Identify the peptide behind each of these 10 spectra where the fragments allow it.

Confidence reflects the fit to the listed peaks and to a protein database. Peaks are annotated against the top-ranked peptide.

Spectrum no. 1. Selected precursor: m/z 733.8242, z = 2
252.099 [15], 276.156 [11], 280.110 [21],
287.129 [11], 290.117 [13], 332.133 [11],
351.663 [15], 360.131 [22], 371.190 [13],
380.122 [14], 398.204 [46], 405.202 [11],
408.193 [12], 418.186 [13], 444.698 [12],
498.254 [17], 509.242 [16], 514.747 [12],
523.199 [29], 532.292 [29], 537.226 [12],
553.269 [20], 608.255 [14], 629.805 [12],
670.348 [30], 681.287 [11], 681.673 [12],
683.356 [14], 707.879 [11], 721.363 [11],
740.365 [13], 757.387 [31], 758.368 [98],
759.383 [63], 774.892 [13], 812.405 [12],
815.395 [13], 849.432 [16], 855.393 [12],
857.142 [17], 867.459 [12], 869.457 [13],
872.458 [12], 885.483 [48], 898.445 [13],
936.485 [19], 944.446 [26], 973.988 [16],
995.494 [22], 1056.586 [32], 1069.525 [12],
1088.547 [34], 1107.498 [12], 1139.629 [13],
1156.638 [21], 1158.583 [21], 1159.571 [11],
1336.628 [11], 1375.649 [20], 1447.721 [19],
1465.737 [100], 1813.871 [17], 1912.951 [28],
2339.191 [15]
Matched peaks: 758.368 is y6, 523.199 is b4, 944.446 is y7, 360.131 is b3, 740.365 is y6-H2O, 1107.498 is y8, 405.202 is y3, 276.156 is y2, 332.133 is a3
Peptide: C(cam)AQYWPQQEEK
Chance of being right: 99%
Bonds covered: 5 of 10

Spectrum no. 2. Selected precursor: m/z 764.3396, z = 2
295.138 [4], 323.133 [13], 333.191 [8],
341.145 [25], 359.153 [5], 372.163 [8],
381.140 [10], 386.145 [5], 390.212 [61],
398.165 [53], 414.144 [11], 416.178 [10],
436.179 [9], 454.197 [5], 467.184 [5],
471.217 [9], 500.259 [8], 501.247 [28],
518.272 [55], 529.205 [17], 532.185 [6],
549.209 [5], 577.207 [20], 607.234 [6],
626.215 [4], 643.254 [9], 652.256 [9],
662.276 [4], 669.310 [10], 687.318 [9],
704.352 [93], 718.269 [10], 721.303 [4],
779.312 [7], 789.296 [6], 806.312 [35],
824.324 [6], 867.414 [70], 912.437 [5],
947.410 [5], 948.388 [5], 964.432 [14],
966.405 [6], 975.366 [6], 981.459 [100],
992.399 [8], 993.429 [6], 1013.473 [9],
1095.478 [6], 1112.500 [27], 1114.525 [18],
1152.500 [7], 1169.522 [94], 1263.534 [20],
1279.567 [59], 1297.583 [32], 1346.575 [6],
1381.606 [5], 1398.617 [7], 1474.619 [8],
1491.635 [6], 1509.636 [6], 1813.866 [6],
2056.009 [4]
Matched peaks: 981.459 is y7, 1169.522 is y9, 704.352 is y5, 867.414 is y6, 390.212 is y3, 518.272 is y4, 398.165 is b4-H2O, 806.312 is b7-H2O, 1297.583 is y10, 501.247 is y4-NH3, 1112.500 is y8, 341.145 is b3-H2O, 529.205 is b5-H2O, 964.432 is y7-NH3, 416.178 is b4, 643.254 is b6-H2O, 687.318 is y5-NH3, 992.399 is b8-H2O, 500.259 is y4-H2O, 333.191 is y2, 1152.500 is y9-NH3, 1398.617 is y11, 824.324 is b7, 1095.478 is y8-NH3, 1381.606 is y11-NH3, 359.153 is b3
Peptide: ETQGMNYWQGWK
Chance of being right: 99%
Bonds covered: 10 of 11

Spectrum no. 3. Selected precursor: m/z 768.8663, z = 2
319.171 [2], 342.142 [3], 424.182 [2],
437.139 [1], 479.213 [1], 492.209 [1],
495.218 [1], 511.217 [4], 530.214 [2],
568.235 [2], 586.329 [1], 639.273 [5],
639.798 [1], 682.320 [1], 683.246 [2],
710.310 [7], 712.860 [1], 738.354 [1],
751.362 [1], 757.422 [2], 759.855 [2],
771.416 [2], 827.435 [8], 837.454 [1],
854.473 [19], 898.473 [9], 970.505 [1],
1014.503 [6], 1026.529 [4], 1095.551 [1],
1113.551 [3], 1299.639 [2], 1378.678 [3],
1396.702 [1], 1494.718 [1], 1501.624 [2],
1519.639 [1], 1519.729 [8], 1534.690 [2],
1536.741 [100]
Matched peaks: 854.473 is y8, 1014.503 is y9, 342.142 is b4-H2O, 757.422 is y7, 759.855 is parent-H2O^2, 683.246 is b6, 837.454 is y8-NH3
Peptide: GTNSYC(cam)PPQGTINK
Chance of being right: 60%
Close rivals: none of these (40%)

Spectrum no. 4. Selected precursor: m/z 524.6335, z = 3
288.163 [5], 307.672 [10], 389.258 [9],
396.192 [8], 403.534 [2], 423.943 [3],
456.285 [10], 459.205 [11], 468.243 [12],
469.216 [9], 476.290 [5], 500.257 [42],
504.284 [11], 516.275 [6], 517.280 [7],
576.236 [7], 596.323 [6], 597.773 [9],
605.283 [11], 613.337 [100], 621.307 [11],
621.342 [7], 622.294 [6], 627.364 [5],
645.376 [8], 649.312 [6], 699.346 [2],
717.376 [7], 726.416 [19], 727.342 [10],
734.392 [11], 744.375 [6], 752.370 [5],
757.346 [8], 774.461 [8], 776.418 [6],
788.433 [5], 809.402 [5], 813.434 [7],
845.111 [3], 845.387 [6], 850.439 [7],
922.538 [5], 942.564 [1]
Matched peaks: 613.337 is y5, 500.257 is y4, 726.416 is y6, 504.284 is b4, 307.672 is b6-H2O^2, 389.258 is b3, 396.192 is y3-NH3, 596.323 is y5-NH3, 288.163 is b5^2, 922.538 is y8-H2O
Peptide: IKFDAGTLLLSTHR
Chance of being right: 90%
Bonds covered: 6 of 13

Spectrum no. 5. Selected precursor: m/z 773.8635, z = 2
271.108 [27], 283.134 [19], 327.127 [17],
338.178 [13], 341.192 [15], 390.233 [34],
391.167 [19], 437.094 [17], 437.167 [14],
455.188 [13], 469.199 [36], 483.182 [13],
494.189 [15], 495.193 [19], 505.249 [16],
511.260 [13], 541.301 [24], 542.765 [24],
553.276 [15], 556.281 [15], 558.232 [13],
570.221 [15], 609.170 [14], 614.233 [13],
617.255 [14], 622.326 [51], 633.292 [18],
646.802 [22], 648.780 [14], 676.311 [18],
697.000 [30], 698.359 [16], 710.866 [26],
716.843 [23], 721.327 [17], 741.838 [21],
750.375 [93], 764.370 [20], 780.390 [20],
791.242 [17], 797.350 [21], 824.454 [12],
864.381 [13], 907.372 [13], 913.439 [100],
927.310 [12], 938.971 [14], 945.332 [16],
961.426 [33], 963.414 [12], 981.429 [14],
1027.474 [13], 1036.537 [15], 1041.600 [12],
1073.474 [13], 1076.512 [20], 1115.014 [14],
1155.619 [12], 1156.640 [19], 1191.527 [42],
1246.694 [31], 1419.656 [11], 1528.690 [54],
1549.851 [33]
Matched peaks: 913.439 is y8, 750.375 is y7, 622.326 is y6, 1191.527 is y10, 390.233 is y4, 797.350 is b6, 1076.512 is y9, 617.255 is b5-NH3, 338.178 is b3-H2O, 455.188 is internal-YYQ
Peptide: QNLDYYQTMSGVK
Chance of being right: 99%
Bonds covered: 6 of 12

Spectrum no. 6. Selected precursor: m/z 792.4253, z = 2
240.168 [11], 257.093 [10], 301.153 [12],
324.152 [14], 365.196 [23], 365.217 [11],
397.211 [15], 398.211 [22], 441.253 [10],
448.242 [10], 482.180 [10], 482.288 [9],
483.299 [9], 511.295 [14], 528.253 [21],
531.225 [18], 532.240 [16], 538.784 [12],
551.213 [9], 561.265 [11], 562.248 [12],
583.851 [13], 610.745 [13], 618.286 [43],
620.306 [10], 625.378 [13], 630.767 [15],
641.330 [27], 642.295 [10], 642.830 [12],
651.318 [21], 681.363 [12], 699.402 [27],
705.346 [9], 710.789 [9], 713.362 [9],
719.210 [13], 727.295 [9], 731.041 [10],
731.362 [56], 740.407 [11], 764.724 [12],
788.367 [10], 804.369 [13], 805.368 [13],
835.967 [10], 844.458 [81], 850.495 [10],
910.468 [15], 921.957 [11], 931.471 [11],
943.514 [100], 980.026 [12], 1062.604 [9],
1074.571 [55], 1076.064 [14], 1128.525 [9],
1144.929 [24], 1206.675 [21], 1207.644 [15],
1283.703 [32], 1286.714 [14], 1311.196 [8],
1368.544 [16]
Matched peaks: 943.514 is y8, 844.458 is y7, 731.362 is y6, 1074.571 is y9, 618.286 is y5, 699.402 is y12^2, 641.330 is b6, 397.211 is b4, 561.265 is y4, 740.407 is b7, 441.253 is internal-PLMV, 713.362 is y6-H2O
Peptide: ADIPLMVIIGEQER
Chance of being right: 99%
Bonds covered: 8 of 13

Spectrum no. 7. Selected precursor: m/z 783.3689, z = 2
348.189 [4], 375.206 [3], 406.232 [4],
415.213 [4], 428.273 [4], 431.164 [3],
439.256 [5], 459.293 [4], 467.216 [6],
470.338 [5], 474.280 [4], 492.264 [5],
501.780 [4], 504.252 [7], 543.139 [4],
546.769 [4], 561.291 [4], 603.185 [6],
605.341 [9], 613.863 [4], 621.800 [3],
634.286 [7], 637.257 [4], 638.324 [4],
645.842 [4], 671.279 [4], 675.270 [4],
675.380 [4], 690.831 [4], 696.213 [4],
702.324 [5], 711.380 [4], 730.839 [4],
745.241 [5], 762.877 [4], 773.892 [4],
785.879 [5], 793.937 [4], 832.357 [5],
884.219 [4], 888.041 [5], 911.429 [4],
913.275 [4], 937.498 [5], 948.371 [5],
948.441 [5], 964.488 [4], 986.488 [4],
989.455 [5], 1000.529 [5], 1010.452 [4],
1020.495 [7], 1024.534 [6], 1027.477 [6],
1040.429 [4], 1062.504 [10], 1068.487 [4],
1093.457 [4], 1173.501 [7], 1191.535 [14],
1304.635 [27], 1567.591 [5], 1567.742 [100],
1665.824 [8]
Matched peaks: 1304.635 is y12, 1191.535 is y11, 1062.504 is y10, 605.341 is y5, 504.252 is b4, 948.441 is y9, 1040.429 is b10-H2O, 375.206 is b3
Peptide: NFLENDGGNPGYIR
Chance of being right: 90%
Bonds covered: 5 of 13

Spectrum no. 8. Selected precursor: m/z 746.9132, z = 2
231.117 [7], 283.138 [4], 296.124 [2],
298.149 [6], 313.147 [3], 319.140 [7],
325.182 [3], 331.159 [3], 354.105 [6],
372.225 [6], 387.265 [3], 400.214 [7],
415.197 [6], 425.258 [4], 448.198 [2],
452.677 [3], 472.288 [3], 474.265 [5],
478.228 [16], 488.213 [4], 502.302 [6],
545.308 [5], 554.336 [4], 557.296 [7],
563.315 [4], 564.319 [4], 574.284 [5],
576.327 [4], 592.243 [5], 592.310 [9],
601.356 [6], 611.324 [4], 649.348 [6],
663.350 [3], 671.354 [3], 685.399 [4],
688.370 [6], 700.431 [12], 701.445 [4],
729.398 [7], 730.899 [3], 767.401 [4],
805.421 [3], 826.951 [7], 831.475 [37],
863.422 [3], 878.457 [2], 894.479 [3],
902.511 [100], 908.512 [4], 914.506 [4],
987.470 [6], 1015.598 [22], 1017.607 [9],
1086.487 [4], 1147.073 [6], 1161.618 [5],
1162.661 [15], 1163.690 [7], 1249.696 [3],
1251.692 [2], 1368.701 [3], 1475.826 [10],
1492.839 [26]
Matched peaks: 902.511 is y8, 831.475 is y7, 1015.598 is y9, 478.228 is b4, 1162.661 is y10, 700.431 is y6, 231.117 is internal-MV, 601.356 is y5, 502.302 is y4, 574.284 is b5-NH3, 387.265 is y3, 313.147 is b3-H2O, 1249.696 is y11, 331.159 is b3
Peptide: DKSFLAMVVDIVR
Chance of being right: 99%
Bonds covered: 9 of 12

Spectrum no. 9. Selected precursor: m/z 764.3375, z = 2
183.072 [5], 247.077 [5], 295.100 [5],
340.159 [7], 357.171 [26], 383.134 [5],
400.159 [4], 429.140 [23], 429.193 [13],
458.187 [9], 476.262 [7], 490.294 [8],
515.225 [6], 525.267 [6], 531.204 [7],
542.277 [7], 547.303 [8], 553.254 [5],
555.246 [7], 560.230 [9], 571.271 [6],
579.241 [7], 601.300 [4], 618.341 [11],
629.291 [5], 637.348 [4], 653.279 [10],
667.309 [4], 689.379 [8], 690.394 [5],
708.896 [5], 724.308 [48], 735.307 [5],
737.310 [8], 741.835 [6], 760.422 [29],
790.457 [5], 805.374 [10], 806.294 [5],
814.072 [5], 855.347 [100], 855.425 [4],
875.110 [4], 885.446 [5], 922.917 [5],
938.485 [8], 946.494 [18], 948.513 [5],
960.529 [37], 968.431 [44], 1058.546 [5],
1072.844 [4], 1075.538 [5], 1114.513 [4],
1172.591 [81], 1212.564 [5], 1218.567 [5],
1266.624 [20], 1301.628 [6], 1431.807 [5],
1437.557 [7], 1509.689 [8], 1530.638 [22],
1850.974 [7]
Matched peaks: 855.347 is y7, 724.308 is y6, 968.431 is y8, 429.140 is b4-H2O, 560.230 is b5
Peptide: EAMDLIMAC(cam)C(cam)VSK
Chance of being right: 90%
Bonds covered: 3 of 12

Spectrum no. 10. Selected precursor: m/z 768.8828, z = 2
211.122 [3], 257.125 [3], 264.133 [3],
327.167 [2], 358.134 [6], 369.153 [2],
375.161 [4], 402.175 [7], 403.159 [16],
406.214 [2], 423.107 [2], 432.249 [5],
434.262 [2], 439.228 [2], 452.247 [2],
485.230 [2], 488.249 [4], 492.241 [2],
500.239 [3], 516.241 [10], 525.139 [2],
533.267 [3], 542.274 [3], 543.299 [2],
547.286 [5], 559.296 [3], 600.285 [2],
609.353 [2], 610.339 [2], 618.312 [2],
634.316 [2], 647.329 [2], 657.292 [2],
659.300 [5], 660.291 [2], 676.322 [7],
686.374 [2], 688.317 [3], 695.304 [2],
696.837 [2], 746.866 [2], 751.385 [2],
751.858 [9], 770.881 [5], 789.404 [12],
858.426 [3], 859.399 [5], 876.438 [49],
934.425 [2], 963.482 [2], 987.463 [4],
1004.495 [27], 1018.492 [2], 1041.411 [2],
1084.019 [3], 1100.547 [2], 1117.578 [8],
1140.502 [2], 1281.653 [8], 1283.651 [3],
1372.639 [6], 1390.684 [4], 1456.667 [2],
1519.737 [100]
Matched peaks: 876.438 is y7, 1004.495 is y8, 403.159 is b3-NH3, 789.404 is y6, 516.241 is b4-NH3, 1117.578 is y9, 676.322 is y5, 402.175 is b3-H2O, 1372.639 is b11-H2O, 432.249 is y3, 859.399 is y7-NH3, 659.300 is y5-NH3, 547.286 is y4, 987.463 is y8-NH3, 1390.684 is b11, 559.296 is y9^2, 533.267 is b4, 858.426 is y7-H2O, 257.125 is b2, 492.241 is internal-YLQS, 1100.547 is y9-NH3
Peptide: QQYLQSIEDREK
Chance of being right: 99%
Bonds covered: 9 of 11

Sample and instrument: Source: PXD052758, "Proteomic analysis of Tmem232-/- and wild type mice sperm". Species sampled: Mus musculus. Enzyme: trypsin. Spectra from timsTOF Pro. Fragment m/z values are singly charged equivalents where a charge could be assigned, and as recorded otherwise.